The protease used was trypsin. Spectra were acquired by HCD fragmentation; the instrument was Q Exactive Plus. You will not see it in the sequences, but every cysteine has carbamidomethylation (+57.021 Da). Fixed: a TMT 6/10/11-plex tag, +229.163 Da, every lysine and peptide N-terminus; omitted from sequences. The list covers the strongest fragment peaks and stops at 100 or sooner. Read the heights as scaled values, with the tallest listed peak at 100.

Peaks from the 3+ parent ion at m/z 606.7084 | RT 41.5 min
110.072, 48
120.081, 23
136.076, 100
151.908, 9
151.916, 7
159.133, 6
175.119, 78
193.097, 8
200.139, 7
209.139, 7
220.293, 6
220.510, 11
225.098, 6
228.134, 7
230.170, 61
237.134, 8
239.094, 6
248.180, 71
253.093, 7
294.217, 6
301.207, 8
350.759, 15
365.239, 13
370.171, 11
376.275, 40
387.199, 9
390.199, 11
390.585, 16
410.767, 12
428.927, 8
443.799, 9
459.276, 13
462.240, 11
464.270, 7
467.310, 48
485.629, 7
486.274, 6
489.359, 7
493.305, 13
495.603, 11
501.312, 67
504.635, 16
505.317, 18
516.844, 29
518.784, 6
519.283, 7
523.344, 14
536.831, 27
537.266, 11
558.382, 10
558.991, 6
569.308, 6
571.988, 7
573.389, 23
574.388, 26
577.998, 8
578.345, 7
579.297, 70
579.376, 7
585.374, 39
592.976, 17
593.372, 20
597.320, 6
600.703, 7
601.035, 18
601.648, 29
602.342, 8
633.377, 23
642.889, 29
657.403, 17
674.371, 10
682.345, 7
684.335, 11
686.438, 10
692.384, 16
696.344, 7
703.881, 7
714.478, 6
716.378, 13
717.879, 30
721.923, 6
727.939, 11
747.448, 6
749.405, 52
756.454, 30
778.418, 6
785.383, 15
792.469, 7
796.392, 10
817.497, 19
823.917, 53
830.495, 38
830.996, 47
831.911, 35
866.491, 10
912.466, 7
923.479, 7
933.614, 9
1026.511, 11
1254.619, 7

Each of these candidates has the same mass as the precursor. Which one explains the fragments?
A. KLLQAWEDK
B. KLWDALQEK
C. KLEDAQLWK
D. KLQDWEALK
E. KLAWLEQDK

KLWDALQEK, listed as B. Matched b and y ions per candidate: 4 for A, 12 for B, 4 for C, 5 for D and 4 for E.

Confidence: 99%
Fragment matches: 230.170 -> cleaved tag, 294.217 -> b1^2, 350.759 -> b2^2, 376.275 -> y1, 443.799 -> b3^2, 501.312 -> b4^2, 505.317 -> y2, 536.831 -> b5^2, 593.372 -> b6^2, 600.703 -> precursor-18^3, 601.035 -> precursor-17^3, 633.377 -> y3, 657.403 -> b7^2, 721.923 -> b8^2, 817.497 -> y5